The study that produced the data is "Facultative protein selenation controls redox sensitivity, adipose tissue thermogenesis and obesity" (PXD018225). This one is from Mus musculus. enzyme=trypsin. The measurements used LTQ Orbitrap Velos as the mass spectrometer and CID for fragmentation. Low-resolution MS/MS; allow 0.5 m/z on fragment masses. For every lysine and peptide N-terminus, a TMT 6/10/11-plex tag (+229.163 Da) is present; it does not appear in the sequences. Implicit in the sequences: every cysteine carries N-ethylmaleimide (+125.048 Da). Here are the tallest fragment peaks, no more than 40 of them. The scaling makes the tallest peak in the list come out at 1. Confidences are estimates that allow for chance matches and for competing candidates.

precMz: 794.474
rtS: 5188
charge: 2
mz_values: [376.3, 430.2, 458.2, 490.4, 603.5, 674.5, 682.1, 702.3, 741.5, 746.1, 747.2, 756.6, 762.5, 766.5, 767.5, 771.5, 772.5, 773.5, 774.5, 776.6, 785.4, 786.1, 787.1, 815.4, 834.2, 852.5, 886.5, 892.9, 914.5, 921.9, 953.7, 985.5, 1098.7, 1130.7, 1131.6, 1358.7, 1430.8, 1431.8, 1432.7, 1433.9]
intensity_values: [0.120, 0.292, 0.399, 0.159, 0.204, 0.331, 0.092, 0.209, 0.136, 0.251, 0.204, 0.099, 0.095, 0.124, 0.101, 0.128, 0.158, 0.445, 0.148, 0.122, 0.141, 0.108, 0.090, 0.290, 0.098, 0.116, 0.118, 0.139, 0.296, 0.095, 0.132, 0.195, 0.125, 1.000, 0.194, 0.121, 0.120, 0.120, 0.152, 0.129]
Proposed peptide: CPFIVALNK
Chance of being right: 99%
Other possibilities: none close
Modified residues: only the fixed ones | Molecular formula: C69[13C]8H124N14[15N]2O17S | Intensity explained: 61% | From protein: Eukaryotic translation initiation factor 5B (Eif5b, Q05D44) | Protein's organism: Mus musculus | Measured neutral mass: 1586.933 Da | Residues whose order the peaks leave open: P2-F3
Fragment annotation:
376.3: y1
430.2: a1
458.2: b1
490.4: y2
603.5: y3
674.5: y4
702.3: b3
773.5: y5
774.5: y5 isotope
785.4: p-H2O^2
815.4: b4
886.5: y6
914.5: b5
985.5: b6
1098.7: b7
1130.7: y8
1131.6: y8 isotope